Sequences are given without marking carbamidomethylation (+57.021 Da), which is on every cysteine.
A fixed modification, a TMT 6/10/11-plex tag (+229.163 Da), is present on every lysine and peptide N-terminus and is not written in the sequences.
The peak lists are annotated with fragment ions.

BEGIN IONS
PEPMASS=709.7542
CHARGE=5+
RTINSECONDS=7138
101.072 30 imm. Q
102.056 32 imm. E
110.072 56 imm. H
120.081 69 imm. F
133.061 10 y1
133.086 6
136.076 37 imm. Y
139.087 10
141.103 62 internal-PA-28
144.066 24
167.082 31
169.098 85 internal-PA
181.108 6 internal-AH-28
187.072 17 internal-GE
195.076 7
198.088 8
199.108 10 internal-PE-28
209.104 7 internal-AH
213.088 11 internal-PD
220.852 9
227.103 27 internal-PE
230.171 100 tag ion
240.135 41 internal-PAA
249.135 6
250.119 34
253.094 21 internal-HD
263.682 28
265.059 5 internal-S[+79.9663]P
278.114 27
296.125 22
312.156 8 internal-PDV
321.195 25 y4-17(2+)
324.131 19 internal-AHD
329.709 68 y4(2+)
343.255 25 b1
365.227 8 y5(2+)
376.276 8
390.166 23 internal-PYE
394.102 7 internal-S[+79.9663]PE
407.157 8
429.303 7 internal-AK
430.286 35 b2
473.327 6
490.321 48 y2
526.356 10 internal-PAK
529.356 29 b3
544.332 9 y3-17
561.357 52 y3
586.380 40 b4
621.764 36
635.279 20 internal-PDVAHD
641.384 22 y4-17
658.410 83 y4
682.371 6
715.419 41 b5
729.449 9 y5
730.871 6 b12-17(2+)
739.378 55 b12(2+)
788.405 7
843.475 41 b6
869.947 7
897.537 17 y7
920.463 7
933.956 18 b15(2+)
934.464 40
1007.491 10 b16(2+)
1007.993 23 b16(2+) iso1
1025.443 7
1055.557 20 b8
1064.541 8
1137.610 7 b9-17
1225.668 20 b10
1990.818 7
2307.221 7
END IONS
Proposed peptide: LSVGEQPDVAHDPYEFLQS[+79.9663]PEPAAPAKN
Probability correct: 99%
PTMs: phosphorylation on S19
Share of listed intensity explained: 80%
Cleavages seen: 17 of 27
Source protein: Bromodomain-containing protein 9 (Brd9, Q3UQU0)
Neutral mass: 3543.735 Da
Residues the ladder does not order: P7-D8, V9-A10, H11-D12, P13-E15, L17-E21, P22-A23

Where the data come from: Sample: Mus musculus. The enzyme used for digestion was trypsin. Frag. method: HCD.